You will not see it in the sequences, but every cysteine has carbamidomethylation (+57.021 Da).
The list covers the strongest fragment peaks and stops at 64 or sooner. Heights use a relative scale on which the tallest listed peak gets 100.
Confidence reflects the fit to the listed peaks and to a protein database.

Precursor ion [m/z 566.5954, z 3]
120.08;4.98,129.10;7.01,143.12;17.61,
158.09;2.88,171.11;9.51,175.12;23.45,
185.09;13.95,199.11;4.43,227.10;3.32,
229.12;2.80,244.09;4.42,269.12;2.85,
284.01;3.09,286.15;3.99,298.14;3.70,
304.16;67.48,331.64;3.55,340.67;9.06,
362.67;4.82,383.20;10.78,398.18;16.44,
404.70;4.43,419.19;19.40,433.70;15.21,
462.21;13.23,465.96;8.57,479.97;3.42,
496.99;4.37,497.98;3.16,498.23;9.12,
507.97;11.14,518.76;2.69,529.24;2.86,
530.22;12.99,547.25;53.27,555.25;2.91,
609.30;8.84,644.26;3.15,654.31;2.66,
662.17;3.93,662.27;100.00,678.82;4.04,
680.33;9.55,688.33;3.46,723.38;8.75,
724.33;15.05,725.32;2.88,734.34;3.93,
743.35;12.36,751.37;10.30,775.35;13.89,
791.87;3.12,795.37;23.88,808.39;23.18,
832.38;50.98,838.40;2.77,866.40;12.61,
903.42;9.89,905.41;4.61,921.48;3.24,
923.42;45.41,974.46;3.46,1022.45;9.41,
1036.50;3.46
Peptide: DPERPEAAGLDQDER
Posterior probability: 99%
Error: -0.5 ppm
From protein: Ribonucleoside-diphosphate reductase subunit M2 B (RRM2B, Q7LG56)
Taxon: Homo sapiens
Observed mass: 1696.764 Da
Residues the ladder does not order: none
Marked peaks:
mz,ion
175.12,y1
304.16,y2
419.19,y3
547.25,y4
662.27,y5
331.64,y5++
775.35,y6
832.38,y7
903.42,y8
974.46,y9
678.82,y12++
743.35,y13++
791.87,y14++
498.23,b4
298.14,b5++
724.33,b6
362.67,b6++
795.37,b7
398.18,b7++
866.40,b8
433.70,b8++
923.42,b9
462.21,b9++
1036.50,b10
518.76,b10++
158.09,y1-NH3
286.15,y2-H2O
529.24,y4-H2O
530.22,y4-NH3
644.26,y5-H2O
734.34,y13-H2O++
905.41,b9-H2O
185.09,a2
838.40,a8
143.12,GL-CO internal
171.11,GL internal
199.11,PE-CO internal
227.10,PE internal
229.12,LD internal
244.09,DQ internal
383.20,PER internal
609.30,PERPE internal
680.33,PERPEA internal

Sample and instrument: Species sampled: Homo sapiens. MS2 fragmentation method: HCD.